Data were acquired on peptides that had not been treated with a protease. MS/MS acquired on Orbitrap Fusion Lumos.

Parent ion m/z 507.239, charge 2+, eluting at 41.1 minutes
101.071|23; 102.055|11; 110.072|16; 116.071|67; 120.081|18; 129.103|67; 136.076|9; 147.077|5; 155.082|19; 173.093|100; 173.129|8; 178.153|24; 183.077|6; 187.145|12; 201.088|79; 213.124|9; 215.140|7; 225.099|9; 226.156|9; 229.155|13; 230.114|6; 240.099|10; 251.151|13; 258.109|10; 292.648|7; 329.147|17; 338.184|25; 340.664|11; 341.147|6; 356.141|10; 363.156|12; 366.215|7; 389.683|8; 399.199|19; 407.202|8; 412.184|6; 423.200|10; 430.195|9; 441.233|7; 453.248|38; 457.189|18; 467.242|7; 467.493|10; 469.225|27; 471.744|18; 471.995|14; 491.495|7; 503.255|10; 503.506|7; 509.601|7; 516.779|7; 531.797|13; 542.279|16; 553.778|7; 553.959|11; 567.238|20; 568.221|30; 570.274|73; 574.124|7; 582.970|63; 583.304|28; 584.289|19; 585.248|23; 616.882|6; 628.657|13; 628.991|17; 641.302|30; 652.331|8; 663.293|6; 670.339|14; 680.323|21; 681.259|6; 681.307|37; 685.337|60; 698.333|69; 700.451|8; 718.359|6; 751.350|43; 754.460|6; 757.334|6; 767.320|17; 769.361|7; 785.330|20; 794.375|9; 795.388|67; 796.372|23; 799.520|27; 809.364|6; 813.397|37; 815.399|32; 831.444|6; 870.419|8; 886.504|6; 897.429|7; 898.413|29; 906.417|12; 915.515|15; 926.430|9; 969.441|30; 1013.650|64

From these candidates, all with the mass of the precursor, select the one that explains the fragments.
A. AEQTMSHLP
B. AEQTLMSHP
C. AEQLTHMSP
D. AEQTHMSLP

AEQTMSHLP, choice A. b and y ions matched to peaks: 14 for A, 10 for B, 8 for C and 12 for D.

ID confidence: high
Labelled peaks: 101.071 immonium Q, 102.055 immonium E, 110.072 immonium H, 116.071 y1, 173.093 a2, 183.077 b2-H2O, 201.088 b2, 229.155 y2, 292.648 y5++, 329.147 b3, 338.184 internal-SHL, 356.141 internal-MSH, 366.215 y3, 407.202 y7++, 412.184 b4-H2O, 430.195 b4, 453.248 y4, 457.189 internal-TMSH, 469.225 internal-MSHL, 584.289 y5, 685.337 y6, 757.334 a7, 767.320 b7-H2O, 785.330 b7, 795.388 y7-H2O, 796.372 y7-NH3, 813.397 y7, 870.419 a8, 898.413 b8